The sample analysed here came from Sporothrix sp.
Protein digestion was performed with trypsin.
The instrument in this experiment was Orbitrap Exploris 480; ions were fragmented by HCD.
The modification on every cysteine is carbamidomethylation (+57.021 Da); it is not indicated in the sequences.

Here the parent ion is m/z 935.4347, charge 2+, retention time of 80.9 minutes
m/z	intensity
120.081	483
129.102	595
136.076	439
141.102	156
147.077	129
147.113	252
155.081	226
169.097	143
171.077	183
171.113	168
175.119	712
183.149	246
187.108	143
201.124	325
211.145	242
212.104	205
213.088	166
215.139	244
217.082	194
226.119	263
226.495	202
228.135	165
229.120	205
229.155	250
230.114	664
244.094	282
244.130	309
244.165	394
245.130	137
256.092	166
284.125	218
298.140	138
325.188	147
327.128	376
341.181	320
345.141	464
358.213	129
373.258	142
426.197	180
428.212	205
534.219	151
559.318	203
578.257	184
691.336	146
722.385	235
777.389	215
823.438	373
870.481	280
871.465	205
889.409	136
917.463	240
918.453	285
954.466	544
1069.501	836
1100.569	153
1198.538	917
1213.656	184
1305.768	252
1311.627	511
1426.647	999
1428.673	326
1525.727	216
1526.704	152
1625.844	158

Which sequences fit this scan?
AGDTVDLEDMTYGEVVR (prob. 0.99)

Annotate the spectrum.
| m/z | ion |
|---|---|
| 136.076 | imm Y |
| 175.119 | y1 |
| 201.124 | TV internal |
| 217.082 | DT internal |
| 229.120 | DL internal |
| 244.094 | b3 |
| 327.128 | b4-H2O |
| 345.141 | b4 |
| 373.258 | y3 |
| 426.197 | b5-H2O |
| 559.318 | y5 |
| 722.385 | y6 |
| 823.438 | y7 |
| 954.466 | y8 |
| 1069.501 | y9 |
| 1198.538 | y10 |
| 1311.627 | y11 |
| 1426.647 | y12 |
| 1525.727 | y13 |

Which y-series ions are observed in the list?
y1, y3, y5, y6, y7, y8, y9, y10, y11, y12 and y13.

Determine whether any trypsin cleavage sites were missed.
The peptide contains none.

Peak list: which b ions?
b3 and b4.

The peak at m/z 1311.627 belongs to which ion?
Ion y11 is the peak at m/z 1311.627: the last 11 residues (LEDMTYGEVVR), charge 1+.